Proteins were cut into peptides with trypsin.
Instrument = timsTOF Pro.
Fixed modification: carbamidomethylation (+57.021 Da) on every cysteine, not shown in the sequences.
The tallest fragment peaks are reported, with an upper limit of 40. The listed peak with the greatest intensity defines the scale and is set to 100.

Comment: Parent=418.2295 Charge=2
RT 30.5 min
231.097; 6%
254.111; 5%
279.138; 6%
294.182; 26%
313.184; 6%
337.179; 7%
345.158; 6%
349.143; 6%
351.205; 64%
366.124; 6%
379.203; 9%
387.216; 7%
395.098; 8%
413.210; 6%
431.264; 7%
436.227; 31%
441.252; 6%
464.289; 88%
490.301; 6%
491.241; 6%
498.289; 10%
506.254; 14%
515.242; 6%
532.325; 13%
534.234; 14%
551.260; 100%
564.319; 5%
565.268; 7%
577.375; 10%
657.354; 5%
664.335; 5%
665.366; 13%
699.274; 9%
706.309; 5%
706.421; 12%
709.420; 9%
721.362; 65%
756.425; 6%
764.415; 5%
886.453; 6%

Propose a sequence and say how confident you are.
EEIIGFK
Reliability: almost certain

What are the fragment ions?
ion	m/z
y2	294.18
y3	351.21
y4	464.29
y5	577.38
y6	706.42
a2	231.10

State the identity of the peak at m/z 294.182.
Identity of m/z 294.182: y2 - the last 2 residues (FK), charge 1+.

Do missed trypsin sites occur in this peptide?
No site was missed.

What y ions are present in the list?
y2, y3, y4, y5 and y6.